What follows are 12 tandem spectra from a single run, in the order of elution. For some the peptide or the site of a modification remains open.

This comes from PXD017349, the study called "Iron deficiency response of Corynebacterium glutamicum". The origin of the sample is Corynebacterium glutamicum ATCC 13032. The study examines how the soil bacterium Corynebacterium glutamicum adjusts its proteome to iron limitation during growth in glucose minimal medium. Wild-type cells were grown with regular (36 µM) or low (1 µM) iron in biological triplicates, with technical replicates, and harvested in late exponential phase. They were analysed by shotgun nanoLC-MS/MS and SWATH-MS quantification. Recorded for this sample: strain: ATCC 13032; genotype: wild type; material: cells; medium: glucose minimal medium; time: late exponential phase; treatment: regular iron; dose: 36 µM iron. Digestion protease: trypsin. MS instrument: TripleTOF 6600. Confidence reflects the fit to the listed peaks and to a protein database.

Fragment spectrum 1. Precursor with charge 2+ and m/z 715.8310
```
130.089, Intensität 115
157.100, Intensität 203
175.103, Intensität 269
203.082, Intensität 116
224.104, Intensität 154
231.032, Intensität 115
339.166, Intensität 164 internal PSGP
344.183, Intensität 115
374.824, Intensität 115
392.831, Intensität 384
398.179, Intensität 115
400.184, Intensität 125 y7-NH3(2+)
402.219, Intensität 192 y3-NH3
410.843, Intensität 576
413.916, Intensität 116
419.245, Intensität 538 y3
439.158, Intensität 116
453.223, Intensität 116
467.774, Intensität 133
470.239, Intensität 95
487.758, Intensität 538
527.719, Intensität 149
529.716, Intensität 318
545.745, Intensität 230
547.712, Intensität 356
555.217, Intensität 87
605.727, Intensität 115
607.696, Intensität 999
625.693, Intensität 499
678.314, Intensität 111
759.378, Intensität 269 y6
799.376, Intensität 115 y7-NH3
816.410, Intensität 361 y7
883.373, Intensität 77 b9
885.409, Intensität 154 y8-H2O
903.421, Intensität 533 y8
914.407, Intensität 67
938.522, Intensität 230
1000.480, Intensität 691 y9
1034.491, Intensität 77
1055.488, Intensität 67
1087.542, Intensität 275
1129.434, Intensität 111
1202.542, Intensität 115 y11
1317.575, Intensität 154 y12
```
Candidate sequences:
  LDDSPSGPNEPFR	0.99
Monoisotopic mass: 1429.6474 Da
Cleavages seen: 8 of 12
Protein match: Phosphomethylpyrimidine synthase (thiC, Q8NQW7)

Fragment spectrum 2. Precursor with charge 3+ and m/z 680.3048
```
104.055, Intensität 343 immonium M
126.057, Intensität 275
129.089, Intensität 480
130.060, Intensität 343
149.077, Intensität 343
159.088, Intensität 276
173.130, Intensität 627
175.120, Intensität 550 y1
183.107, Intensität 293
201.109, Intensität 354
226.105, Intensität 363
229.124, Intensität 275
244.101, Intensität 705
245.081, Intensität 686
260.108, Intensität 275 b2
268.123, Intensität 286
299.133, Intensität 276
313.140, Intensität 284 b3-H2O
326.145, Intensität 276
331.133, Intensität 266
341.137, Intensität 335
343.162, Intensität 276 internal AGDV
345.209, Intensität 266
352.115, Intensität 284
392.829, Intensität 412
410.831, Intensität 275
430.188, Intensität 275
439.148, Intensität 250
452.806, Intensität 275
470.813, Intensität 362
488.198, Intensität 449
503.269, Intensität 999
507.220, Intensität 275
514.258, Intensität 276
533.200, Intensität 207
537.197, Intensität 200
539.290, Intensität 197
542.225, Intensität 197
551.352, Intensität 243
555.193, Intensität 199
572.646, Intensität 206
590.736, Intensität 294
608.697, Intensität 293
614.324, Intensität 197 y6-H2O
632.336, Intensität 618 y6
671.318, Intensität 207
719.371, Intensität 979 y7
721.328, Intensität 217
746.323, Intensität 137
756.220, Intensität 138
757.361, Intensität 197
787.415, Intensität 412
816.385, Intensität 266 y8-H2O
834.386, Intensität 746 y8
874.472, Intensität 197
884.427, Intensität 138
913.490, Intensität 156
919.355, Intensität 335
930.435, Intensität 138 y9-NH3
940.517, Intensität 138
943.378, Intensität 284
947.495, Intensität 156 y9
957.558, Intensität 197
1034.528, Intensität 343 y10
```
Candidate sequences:
  MQAGDVSNDSSLDSEASAVR	0.90
Monoisotopic mass: 2037.8909 Da
Cleavages seen: 7 of 19
Protein match: Uncharacterized protein (Cgl2719, Q8NM61)

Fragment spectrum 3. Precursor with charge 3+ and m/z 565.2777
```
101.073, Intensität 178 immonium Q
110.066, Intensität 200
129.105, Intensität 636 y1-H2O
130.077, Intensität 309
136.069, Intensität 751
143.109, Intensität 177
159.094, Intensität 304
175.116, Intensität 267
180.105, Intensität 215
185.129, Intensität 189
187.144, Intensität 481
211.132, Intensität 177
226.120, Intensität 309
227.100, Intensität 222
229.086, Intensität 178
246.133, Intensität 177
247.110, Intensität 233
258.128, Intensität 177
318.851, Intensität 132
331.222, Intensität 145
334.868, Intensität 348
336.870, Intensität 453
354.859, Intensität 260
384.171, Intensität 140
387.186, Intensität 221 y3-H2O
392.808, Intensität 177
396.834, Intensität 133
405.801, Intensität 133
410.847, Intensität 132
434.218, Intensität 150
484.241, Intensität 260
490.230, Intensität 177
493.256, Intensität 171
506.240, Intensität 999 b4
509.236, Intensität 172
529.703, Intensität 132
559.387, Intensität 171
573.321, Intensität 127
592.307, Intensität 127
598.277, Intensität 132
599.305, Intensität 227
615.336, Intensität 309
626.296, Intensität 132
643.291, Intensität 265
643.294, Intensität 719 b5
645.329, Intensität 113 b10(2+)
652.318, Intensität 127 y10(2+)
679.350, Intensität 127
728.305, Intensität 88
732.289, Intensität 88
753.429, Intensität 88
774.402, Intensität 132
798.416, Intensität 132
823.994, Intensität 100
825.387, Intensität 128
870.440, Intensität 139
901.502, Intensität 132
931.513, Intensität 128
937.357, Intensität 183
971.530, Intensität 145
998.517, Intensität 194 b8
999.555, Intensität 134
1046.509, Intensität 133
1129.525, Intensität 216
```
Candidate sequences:
  YRADHLLEQYEEK	0.90
Monoisotopic mass: 1692.8107 Da
Cleavages seen: 5 of 12
Protein match: Glycine--tRNA ligase (glyQS, Q8NNC6)

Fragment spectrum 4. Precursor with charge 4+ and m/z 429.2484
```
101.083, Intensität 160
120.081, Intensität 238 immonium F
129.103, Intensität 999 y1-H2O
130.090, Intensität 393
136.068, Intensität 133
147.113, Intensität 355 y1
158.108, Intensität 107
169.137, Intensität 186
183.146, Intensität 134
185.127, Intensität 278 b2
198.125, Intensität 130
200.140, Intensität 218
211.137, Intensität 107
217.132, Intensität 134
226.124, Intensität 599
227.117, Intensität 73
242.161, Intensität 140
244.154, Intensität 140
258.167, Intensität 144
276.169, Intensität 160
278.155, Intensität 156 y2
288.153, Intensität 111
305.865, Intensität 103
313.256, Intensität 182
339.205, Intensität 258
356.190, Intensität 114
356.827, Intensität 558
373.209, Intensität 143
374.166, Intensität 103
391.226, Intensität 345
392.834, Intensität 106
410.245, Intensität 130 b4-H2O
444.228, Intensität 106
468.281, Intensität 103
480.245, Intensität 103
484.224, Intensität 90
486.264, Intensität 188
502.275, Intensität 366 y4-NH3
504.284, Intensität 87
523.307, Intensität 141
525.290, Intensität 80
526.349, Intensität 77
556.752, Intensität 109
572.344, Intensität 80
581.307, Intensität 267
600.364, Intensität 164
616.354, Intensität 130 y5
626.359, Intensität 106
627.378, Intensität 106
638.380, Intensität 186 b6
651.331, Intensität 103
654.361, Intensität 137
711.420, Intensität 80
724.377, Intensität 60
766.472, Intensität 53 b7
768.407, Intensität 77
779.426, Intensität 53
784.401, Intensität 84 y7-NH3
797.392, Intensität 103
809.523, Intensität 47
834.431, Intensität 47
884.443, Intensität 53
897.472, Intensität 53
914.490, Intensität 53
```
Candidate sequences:
  LAKDPLKFNAPQLMK	0.90
Monoisotopic mass: 1712.9647 Da
Cleavages seen: 6 of 14
Protein match: FAD/FMN-containing dehydrogenases (Cgl0190, Q8NTW2)

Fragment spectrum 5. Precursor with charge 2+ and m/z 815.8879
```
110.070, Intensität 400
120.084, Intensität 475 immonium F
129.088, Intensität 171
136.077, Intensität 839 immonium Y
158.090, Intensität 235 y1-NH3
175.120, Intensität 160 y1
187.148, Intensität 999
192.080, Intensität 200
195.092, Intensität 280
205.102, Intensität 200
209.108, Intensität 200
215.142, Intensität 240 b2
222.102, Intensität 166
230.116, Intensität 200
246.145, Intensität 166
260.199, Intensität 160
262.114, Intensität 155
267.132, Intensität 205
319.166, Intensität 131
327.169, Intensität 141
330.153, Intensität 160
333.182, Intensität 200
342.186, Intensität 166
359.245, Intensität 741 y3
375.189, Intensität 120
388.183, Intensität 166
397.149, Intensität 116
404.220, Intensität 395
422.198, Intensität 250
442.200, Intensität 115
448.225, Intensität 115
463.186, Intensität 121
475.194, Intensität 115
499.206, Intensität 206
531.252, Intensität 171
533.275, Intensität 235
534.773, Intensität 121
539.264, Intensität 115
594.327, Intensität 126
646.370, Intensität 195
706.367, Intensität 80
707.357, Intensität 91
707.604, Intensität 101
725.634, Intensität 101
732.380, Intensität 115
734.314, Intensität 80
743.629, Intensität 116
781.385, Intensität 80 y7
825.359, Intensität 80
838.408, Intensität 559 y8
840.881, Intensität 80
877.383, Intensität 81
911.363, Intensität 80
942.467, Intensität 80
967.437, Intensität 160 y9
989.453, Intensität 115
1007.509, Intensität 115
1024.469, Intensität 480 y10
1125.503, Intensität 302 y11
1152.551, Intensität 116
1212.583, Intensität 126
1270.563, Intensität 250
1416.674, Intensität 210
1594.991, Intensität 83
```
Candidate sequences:
  TLFGSTGEGSYGDLAR	0.99
Monoisotopic mass: 1629.7635 Da
Cleavages seen: 8 of 15
Protein match: Uncharacterized protein (Cgl2722, Q8NM58)

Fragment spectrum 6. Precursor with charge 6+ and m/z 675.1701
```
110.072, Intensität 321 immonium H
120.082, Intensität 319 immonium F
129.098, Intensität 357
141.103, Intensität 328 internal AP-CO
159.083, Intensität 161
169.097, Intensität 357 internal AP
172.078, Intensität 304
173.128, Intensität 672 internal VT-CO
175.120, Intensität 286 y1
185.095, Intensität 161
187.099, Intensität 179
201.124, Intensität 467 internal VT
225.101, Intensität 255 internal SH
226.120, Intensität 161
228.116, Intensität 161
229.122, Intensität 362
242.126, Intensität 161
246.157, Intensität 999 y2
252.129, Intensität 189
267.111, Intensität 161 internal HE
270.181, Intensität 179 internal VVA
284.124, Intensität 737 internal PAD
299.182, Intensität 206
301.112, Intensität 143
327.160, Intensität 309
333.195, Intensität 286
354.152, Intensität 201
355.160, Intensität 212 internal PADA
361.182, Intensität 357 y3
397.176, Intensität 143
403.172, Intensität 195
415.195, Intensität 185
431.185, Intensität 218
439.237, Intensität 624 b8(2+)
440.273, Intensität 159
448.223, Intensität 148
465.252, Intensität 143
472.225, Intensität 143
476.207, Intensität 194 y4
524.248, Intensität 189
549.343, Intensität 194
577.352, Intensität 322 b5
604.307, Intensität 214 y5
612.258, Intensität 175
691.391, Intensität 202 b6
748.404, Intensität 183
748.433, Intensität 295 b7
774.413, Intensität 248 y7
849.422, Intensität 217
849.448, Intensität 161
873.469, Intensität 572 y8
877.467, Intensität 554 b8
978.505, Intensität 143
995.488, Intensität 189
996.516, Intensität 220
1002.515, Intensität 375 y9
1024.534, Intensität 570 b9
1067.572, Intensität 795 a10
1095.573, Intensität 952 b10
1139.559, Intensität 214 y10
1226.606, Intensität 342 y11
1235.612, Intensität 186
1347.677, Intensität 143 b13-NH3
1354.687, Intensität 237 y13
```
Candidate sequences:
  LRGLHNGEFAPATTSDVTVEIPADAEGASHEVVAKDDAR	0.90
Monoisotopic mass: 4044.9777 Da
Cleavages seen: 17 of 38
Protein match: Predicted membrane components of an uncharacterized iron-regulated ABC-type transporter SufB (Cgl1563, Q8NQ76)

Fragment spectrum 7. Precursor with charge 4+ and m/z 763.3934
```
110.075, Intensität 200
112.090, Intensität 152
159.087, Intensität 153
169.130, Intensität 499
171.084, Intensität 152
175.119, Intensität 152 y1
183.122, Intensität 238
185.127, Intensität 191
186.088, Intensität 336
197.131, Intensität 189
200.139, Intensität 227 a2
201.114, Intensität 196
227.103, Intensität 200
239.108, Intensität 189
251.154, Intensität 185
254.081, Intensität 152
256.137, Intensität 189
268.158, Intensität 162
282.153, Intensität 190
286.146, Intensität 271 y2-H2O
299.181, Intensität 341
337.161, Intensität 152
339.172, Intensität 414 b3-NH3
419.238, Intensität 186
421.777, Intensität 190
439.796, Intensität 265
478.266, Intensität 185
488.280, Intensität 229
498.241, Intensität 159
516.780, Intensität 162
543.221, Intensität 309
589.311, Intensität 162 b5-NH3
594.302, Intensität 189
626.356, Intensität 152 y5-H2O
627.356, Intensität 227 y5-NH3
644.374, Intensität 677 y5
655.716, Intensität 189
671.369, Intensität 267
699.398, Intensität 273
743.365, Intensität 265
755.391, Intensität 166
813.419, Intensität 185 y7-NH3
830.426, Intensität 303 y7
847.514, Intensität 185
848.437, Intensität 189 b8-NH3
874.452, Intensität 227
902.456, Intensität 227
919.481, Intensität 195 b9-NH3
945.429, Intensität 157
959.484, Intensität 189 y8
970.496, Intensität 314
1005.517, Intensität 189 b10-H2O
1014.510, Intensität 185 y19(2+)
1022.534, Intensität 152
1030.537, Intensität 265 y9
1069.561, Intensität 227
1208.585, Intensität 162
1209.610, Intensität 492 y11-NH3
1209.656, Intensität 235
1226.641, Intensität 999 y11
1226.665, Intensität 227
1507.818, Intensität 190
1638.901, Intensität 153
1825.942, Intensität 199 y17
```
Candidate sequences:
  QVQLHTASASSDSTIQGLPVAEADALRER	0.90
Monoisotopic mass: 3049.5429 Da
Cleavages seen: 8 of 28
Protein match: Uncharacterized ACR (Cgl0639, Q8NSM9)

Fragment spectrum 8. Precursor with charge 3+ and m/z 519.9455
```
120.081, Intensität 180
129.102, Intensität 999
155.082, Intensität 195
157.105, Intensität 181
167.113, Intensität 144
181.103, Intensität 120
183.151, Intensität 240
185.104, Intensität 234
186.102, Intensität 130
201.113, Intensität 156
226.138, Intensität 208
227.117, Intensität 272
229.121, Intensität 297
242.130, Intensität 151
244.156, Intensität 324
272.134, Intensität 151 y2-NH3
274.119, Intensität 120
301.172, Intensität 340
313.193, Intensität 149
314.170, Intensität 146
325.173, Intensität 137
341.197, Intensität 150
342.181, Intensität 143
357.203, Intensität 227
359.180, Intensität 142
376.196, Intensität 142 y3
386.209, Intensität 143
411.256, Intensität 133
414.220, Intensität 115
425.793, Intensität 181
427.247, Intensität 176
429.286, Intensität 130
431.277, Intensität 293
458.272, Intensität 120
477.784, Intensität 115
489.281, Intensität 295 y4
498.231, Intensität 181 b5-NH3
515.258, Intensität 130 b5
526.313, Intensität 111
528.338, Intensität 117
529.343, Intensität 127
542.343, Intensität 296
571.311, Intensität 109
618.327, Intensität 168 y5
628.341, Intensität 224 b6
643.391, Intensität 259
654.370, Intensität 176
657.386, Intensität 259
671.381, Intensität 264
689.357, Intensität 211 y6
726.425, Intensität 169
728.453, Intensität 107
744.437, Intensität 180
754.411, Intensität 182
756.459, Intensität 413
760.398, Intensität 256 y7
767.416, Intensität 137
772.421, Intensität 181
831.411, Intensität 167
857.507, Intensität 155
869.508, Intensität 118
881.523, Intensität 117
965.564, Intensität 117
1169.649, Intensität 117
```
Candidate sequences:
  IQDSALVAAAELSNR	0.90
Monoisotopic mass: 1556.8158 Da
Cleavages seen: 7 of 14
Protein match: Chaperone protein ClpB (clpB, P53532)

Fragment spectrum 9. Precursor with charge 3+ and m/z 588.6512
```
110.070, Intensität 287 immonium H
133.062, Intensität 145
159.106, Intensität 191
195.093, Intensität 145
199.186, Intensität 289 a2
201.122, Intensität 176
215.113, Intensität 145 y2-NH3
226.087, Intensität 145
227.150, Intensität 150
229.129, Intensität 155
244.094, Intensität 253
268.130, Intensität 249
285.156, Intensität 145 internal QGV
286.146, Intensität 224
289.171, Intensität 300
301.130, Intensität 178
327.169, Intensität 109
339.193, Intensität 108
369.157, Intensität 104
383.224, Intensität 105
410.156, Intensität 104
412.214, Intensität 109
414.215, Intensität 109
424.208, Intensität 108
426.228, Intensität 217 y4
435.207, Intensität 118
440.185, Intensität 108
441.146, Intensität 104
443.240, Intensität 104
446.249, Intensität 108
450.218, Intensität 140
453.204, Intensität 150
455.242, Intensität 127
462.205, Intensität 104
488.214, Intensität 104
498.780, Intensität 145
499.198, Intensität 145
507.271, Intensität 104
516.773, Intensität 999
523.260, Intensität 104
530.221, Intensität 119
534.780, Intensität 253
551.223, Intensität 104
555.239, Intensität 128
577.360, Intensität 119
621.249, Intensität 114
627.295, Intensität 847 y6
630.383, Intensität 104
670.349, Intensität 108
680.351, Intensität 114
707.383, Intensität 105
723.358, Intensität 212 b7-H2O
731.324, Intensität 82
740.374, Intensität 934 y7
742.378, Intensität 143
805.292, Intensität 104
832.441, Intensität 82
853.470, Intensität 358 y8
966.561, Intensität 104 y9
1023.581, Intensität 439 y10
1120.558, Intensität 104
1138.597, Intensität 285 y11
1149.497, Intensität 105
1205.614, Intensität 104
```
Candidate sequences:
  LLDQGVDGLILSNHGGR	0.90
Monoisotopic mass: 1762.9326 Da
Cleavages seen: 7 of 16
Protein match: L-lactate dehydrogenase (FMN-dependent) and related alpha-hydroxy acid dehydrogenases (Cgl2918, Q8NLM3)

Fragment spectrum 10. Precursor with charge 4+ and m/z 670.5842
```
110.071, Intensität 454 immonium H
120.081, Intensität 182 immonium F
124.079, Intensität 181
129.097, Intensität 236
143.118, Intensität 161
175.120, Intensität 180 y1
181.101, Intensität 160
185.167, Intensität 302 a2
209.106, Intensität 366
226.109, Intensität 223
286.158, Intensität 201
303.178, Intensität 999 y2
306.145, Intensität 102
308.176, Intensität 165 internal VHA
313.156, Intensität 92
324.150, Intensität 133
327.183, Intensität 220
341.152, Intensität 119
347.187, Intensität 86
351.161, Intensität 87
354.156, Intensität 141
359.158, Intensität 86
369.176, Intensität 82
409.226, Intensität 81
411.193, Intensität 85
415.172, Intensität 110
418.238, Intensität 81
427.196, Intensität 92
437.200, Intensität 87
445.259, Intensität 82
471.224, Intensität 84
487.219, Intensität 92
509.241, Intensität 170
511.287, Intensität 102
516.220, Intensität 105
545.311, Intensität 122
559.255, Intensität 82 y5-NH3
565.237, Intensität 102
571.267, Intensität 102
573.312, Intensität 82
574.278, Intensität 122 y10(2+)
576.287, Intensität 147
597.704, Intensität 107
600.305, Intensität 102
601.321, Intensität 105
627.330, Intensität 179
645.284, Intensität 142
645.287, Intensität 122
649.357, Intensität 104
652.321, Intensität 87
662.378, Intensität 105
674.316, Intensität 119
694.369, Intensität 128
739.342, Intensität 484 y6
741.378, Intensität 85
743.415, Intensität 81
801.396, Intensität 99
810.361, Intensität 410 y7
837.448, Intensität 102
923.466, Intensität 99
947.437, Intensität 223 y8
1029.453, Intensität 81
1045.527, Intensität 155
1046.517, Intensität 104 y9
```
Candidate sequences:
  VLNDKFGIENGLMTTVHAYTGDQR	0.90
Monoisotopic mass: 2678.3122 Da
Cleavages seen: 7 of 23
Protein match: Glyceraldehyde-3-phosphate dehydrogenase (gap, Q01651)

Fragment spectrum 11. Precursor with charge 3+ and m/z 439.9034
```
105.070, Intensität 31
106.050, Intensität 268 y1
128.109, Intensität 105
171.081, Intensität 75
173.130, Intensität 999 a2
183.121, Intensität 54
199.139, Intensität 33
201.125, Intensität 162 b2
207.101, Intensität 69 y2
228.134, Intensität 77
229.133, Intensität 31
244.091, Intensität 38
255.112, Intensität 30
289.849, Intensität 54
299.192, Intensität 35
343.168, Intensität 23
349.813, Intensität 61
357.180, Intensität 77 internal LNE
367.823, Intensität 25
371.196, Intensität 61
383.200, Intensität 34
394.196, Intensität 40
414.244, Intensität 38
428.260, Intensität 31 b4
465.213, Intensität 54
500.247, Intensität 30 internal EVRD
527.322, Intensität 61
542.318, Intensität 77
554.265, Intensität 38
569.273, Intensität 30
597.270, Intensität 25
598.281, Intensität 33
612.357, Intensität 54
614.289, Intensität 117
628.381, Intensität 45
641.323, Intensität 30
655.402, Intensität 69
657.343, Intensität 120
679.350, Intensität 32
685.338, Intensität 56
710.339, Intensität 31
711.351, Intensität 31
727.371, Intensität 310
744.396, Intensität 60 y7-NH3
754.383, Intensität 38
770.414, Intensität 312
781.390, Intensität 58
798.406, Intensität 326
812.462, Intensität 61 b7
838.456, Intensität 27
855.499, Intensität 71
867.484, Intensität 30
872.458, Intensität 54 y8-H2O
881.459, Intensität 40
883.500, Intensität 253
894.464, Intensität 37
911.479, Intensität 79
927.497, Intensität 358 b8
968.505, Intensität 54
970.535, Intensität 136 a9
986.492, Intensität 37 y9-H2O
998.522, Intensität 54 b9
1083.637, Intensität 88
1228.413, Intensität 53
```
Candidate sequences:
  SILNEVRDALTS	0.99
Monoisotopic mass: 1316.6936 Da
Cleavages seen: 7 of 11
Protein match: Transcriptional regulators (Cgl1718, Q8NPU3)

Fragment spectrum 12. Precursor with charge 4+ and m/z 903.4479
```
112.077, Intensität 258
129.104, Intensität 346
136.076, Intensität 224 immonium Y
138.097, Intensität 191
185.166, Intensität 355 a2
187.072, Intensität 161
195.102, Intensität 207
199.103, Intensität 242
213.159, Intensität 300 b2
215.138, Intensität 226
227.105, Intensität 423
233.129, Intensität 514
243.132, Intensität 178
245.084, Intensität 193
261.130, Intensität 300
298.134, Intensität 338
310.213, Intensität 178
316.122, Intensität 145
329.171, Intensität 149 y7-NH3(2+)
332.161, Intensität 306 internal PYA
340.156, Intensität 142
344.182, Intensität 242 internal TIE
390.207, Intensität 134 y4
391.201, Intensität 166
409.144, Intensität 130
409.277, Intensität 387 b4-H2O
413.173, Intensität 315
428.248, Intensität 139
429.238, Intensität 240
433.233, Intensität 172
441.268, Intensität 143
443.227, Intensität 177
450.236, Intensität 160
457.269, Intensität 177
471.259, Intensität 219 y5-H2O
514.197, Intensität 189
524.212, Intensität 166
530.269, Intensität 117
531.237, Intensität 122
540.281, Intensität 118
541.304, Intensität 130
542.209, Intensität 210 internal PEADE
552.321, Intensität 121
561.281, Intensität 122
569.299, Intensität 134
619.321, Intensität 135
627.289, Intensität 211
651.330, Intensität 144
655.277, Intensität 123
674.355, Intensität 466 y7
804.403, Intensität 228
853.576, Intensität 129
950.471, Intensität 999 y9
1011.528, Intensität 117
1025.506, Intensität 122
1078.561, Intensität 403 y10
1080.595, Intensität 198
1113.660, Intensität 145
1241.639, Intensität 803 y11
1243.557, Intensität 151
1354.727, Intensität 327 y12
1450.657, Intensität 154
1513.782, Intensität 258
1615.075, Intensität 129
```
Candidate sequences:
  VIITIEPYAPEADELEEGESAIYKFENAVTGGR	0.60
  another sequence or form	0.40